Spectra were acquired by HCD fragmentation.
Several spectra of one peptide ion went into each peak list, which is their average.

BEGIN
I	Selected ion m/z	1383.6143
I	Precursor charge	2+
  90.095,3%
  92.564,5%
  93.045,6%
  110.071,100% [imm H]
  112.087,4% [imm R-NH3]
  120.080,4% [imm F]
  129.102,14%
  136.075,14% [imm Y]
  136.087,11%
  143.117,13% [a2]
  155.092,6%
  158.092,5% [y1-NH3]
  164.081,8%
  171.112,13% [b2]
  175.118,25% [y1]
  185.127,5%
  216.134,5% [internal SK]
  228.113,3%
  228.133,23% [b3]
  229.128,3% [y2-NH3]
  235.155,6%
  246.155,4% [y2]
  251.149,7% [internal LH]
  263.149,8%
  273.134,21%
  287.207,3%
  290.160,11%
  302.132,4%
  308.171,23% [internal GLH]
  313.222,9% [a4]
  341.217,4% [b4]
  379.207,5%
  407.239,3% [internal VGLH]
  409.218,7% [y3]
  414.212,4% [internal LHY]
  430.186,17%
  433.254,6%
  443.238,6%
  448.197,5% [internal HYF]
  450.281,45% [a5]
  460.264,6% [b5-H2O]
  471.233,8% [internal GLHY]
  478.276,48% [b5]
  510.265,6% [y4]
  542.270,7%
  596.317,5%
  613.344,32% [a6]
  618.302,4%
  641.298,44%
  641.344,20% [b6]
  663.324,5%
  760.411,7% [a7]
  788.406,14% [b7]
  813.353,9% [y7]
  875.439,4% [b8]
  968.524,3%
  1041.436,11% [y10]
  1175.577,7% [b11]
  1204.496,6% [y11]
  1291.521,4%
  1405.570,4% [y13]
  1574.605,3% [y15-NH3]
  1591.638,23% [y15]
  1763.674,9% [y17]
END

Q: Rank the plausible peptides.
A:
1. AVGLHYFSKGN(+0.98)GENSYGGNGDMTYAR	99%